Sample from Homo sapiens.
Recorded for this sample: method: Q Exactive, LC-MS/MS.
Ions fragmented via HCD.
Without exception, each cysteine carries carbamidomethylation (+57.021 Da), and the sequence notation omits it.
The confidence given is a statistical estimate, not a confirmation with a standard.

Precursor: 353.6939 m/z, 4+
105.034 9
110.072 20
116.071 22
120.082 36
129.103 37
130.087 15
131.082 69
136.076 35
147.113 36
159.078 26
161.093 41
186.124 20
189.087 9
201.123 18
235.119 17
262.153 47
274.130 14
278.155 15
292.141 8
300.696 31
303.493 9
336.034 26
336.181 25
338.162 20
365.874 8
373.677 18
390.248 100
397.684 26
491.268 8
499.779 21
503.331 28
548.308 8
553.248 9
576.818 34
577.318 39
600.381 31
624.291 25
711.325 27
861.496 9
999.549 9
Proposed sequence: TSAGPHFNPLSRK
Conf.: almost certain
Monoisotopic mass: 1410.7368 Da
Matched intensity: 67%
Protein match: Superoxide dismutase [Cu-Zn] (SOD1, P00441)
Position in protein: 59-71
Taxon: Homo sapiens
Precursor neutral mass: 1410.746 Da
Order not fixed by the main ion series: T1-S2, F7-N8, S11-R12
Ion assignments:
390.248,y3
131.082,internal SA-CO
161.093,a2
577.318,y10++ isotope
129.103,y1-H2O
147.113,y1
120.082,immonium F
576.818,y10++
300.696,y5++
600.381,y5
503.331,y4
159.078,internal SA
397.684,b8-H2O++
499.779,y8++
110.072,immonium H
201.123,internal LS
235.119,internal PH
130.087,y1-NH3
861.496,y7
189.087,b2
491.268,y8-NH3++
292.141,internal GPH
548.308,y9++
365.874,y9+++